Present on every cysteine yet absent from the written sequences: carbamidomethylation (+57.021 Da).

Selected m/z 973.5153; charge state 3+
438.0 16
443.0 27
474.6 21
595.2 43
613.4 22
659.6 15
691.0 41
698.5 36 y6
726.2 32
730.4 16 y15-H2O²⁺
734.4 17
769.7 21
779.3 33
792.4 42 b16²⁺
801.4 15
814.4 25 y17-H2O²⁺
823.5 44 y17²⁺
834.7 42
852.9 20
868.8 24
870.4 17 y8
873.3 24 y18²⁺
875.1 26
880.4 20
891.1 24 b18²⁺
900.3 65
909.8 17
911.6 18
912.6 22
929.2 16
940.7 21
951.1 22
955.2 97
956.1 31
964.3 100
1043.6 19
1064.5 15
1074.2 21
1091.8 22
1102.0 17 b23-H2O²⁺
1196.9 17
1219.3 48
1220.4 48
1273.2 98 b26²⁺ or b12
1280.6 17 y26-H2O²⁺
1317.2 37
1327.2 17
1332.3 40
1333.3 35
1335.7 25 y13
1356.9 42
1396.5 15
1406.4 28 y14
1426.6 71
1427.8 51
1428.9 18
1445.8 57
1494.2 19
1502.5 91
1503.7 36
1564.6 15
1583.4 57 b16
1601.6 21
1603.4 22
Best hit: LVQSNQQSSDSVPAAAPTPAVTAPVQNIK, probability 90%
Modified residues: none
Mass error: +3.3 ppm
Explained intensity: 22%
Bonds covered: 7 of 28
From protein: Biotin carboxyl carrier protein of acetyl-CoA carboxylase (C8U37_10973, A0A2T5IKE8)
Protein's organism: Trichococcus patagoniensis

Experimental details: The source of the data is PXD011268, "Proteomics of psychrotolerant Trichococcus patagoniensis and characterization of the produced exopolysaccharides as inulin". The biological material was derived from Trichococcus patagoniensis. Conditions of this sample: strain: DSM 18806T; material: cells; treatment: growth at 30 °C; extract: French press lysate, in-gel tryptic digest; fraction: gel slice d. The digesting enzyme was trypsin. Instrument = LTQ Orbitrap; fragmentation = CID. Expect fragment mass errors of up to 0.5 m/z.